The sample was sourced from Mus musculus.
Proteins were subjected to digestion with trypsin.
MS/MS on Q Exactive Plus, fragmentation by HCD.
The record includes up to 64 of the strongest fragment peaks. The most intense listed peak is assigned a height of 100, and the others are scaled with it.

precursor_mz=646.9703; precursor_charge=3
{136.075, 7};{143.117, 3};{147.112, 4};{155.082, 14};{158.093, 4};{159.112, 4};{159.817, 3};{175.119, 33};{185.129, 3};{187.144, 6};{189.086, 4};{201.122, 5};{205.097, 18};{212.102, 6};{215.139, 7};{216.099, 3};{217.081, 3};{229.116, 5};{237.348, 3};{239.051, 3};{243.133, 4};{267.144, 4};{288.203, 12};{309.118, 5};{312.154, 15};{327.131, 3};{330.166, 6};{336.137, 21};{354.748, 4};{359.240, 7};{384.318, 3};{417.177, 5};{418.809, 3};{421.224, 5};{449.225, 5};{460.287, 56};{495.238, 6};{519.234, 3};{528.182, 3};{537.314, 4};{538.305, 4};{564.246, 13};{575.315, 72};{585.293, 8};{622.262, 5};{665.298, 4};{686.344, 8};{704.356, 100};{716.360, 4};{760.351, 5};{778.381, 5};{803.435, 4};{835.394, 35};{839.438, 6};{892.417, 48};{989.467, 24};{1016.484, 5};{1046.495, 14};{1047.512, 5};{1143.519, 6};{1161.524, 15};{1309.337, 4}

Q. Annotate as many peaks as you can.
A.
- y6, 704.356
- y5, 575.315
- y4, 460.287
- y8, 892.417
- y7, 835.394
- y1, 175.119
- y9, 989.467
- b3, 336.137
- b2, 205.097
- y11, 1161.524
- int. LDT-18, 312.154
- y10, 1046.495
- int. GP, 155.082
- b5, 564.246
- y2, 288.203
- y6-18, 686.344
- y3, 359.240
- int. TI, 215.139
- int. TI-28, 187.144
- int. GPG, 212.102
- int. LDT, 330.166
- y9^2+, 495.238
- y11-18, 1143.519
- int. GMLD, 417.177
- b4, 449.225
- int. LD-28, 201.122
- a4, 421.224
- int. LD, 229.116
- b7, 778.381
- y1-17, 158.093
- b6, 665.298
- int. DT-28, 189.086
- int. AL, 185.129
- int. DGPG, 327.131
- int. DT, 217.081

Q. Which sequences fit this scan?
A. FGMLDTIDGPGMEDTALR (confidence 99%)

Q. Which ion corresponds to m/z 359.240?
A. The signal at m/z 359.240 corresponds to y3, namely the last 3 residues (ALR), charge 1+.

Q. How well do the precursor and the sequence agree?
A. Error in ppm: +1.4 (calculated m/z 646.9694).